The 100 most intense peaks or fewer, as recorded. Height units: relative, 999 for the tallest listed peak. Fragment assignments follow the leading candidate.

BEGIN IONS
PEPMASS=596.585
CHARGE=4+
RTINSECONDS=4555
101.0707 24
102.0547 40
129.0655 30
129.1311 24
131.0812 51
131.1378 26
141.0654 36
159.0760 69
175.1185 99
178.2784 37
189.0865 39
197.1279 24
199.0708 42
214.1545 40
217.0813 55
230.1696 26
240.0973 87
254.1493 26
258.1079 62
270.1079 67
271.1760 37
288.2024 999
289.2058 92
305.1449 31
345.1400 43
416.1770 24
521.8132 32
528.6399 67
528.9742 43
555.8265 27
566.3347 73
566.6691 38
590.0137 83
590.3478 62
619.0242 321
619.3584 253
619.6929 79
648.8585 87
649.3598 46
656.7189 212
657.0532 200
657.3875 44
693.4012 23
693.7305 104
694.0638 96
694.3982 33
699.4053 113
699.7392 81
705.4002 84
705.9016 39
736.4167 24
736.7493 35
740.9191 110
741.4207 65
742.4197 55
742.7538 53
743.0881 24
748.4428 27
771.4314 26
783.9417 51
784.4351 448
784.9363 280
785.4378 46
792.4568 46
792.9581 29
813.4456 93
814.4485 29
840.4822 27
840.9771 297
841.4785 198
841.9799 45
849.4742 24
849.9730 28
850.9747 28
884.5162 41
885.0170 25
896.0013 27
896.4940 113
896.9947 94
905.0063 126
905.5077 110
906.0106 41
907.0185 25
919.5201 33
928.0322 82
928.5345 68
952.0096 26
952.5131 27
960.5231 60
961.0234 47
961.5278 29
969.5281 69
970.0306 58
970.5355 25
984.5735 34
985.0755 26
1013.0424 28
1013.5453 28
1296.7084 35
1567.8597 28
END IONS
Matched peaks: 175.1185 = y1 +R, 288.2024 = y2 +L, 813.4456 = y7, 792.4568 = y12++, 528.6399 = y12+++, 566.3347 = y13+++ +L, 884.5162 = y14++ +A, 590.0137 = y14+++, 928.0322 = y15++ +S, 619.0242 = y15+++, 984.5735 = y16++ +L, 656.7189 = y16+++, 699.4053 = y17+++ +Q, 771.4314 = y19+++ +SE, 159.0760 = b2 +AS, 416.1770 = b4 +EQ, 271.1760 = y2-NH3, 783.9417 = y12-NH3++, 840.4822 = y13-NH3++, 919.5201 = y15-NH3++, 141.0654 = b2-H2O, 270.1079 = b3-H2O, 189.0865 = internal SE-CO, 199.0708 = internal SE-H2O, 217.0813 = internal SE, 240.0973 = internal EQ-H2O, 258.1079 = internal EQ, 345.1400 = internal SEQ, 101.0707 = immonium Q, 102.0547 = immonium E, 230.1696 = whole tag, 129.1311 = reporter, 131.1378 = reporter, 289.2058 = y2 iso1, 528.9742 = y12+++ iso1, 566.6691 = y13+++ iso1, 590.3478 = y14+++ iso1, 619.3584 = y15+++ iso1, 619.6929 = y15+++ iso2, 657.0532 = y16+++ iso1, 657.3875 = y16+++ iso2, 699.7392 = y17+++ iso1, 792.9581 = y12++ iso1, 814.4485 = y7 iso1, 885.0170 = y14++ iso1, 928.5345 = y15++ iso1, 985.0755 = y16++ iso1
Match: ASEQLSALGEK(+229.16)ARPALEDLR - 99%
Mods: a TMT 6/10/11-plex tag on K11; Chemical formula: C99[13C]4H176N29[15N]O34; Calculated mass: 2382.3070 Da; Bonds covered: 11 of 19

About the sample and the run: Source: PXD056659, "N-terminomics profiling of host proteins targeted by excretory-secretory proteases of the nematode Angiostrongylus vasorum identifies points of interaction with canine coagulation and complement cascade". Species in the dataset: Canis lupus familiaris and Angiostrongylus vasorum. The sample: material: serum; health: healthy; tmt channels: Angiostrongylus vasorum ESP-treated and PBS control, 5 dogs each; extract: post-polymer N-terminal peptides (TAILS). Digestion of the proteins employed trypsin. Note that the data were acquired on Orbitrap Fusion Lumos with HCD fragmentation.